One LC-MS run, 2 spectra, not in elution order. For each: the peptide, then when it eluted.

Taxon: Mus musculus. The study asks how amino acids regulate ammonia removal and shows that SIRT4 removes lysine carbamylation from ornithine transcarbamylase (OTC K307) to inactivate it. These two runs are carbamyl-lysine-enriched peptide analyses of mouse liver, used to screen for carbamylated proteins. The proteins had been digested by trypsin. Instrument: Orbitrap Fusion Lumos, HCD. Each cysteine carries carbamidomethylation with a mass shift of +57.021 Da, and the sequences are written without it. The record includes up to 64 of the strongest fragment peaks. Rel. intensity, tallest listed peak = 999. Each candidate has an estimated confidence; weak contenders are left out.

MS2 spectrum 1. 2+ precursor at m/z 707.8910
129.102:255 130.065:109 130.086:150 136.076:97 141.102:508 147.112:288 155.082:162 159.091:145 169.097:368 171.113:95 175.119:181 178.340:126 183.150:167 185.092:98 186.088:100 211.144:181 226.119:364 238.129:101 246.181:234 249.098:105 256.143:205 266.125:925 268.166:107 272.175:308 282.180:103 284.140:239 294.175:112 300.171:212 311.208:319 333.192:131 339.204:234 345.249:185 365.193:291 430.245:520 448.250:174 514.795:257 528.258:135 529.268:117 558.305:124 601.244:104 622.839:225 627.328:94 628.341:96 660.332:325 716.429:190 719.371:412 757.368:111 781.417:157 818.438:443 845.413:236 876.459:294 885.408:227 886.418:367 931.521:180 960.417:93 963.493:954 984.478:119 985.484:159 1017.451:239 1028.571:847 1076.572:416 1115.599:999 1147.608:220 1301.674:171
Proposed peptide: IWSPLVTEEGKR (confidence 0.95)
Fragment matches: {"imm W": 159.09, "y1": 175.12, "a2": 272.18, "b2": 300.17, "y9(2+)": 514.80, "y10(2+)": 558.31, "y6": 719.37, "y7": 818.44, "y8": 931.52, "y9": 1028.57, "y10": 1115.60, "y11": 1301.67}
RT: 32.8 min

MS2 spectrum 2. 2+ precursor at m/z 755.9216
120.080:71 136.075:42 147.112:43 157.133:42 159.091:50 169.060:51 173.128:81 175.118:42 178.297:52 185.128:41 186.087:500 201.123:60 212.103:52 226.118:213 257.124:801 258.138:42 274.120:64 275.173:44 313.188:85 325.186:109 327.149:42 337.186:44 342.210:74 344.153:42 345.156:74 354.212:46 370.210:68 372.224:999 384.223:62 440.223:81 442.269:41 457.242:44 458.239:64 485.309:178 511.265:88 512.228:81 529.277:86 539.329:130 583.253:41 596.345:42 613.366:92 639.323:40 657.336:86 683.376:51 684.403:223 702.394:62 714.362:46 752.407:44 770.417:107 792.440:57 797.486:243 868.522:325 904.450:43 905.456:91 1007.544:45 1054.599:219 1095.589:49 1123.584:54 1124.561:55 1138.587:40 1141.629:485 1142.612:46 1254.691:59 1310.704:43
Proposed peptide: ANAISWALAQIPQK (confidence 0.99)
Fragment matches: {"y1": 147.11, "internal AI-28": 157.13, "imm W": 159.09, "b2-17": 169.06, "internal IS-28": 173.13, "internal AI": 185.13, "b2": 186.09, "internal IS": 201.12, "internal PQ": 226.12, "b3": 257.12, "internal SW": 274.12, "y2": 275.17, "internal LAQ": 313.19, "a4": 342.21, "internal SWA": 345.16, "y3-18": 354.21, "b4": 370.21, "y3": 372.22, "internal ALAQ": 384.22, "b5": 457.24, "internal AISW": 458.24, "y4": 485.31, "y5-17": 596.35, "y5": 613.37, "y6": 684.40, "b7": 714.36, "y7": 797.49, "y8": 868.52, "y9": 1054.60, "y10": 1141.63}
RT: 51.3 min